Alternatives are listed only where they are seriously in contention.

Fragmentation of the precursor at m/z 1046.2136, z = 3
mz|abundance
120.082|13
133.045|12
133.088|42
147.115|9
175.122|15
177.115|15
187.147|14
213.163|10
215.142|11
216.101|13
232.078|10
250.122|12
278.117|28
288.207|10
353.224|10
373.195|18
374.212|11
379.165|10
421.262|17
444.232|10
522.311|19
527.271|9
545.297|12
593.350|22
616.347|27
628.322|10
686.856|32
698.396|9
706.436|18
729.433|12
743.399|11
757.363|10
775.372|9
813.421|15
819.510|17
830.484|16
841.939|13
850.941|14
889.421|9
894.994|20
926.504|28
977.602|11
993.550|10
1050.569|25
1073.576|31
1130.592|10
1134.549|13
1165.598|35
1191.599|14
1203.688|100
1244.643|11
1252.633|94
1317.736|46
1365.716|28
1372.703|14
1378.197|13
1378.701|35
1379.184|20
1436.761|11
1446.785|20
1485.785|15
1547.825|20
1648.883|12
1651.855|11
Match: RLAELDDLFGNQINTAISN[Deamidated]GYTIAQELR (near certain)
Modifications: deamidation on N19 | Elemental formula: C136H218N38O47 | Calculated mass: 3135.5837 Da | Backbone bonds with an ion: 19 of 27 | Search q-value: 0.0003 | From protein: Alanine dehydrogenase (ald, A0AAW8RA40) | Order not shown by the fragments: R1-D6, N14-T15, A24-E26
Marked peaks: 175.12 y1 +R, 288.21 y2 +L, 616.35 y5 +AQE, 729.43 y6 +I, 830.48 y7 +T, 993.55 y8 +Y, 1050.57 y9 +G, 1165.60 y10 +N[Deamidated], 1252.63 y11 +S, 1365.72 y12 +I, 1436.76 y13 +A, 1651.86 y15 +NT, 698.40 b6, 813.42 b7 +D, 926.50 b8 +L, 1073.58 b9 +F, 1130.59 b10 +G, 1244.64 b11 +N, 1372.70 b12 +Q, 686.86 b12^2+, 1485.79 b13 +I, 743.40 b13^2+, 850.94 b15^2+ +NT, 841.94 b15-18^2+, 187.15 internal TI-28, 215.14 internal TI, 216.10 internal NT, 120.08 imm F

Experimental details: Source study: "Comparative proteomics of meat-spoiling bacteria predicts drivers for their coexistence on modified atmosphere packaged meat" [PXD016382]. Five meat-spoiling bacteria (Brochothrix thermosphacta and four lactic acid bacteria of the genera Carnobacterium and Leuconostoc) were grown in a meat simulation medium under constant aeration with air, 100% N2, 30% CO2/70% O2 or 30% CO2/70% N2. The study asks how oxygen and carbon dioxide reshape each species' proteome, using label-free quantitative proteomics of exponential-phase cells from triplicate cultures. Experimental condition: material: bacterial cells; medium: meat simulation medium; time: exponential growth phase. Digested with trypsin. MS/MS on Q Exactive HF-X, fragmentation by HCD.